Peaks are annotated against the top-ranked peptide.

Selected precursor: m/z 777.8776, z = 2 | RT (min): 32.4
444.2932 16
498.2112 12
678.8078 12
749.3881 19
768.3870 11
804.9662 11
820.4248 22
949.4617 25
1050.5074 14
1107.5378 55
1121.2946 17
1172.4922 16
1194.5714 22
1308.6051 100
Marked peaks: y4+ = 444.2932; y6+ = 749.3881; y7+ = 820.4248; y8+ = 949.4617; y9+ = 1050.5074; y10+ = 1107.5378; y11+ = 1194.5714; y12+ = 1308.6051
Peptide call: FVNSGTEAC[Propionamide]MGVLR (70%); none of these (30%)
Observed mass: 1553.741 Da

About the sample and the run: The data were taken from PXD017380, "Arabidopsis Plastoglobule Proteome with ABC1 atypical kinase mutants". The sample originates from Arabidopsis thaliana. Sample details: strain: Col-0; time: 2.5 weeks growth; medium: soil, 16 hour photoperiod. Digest: trypsin. Instrument: Q Exactive.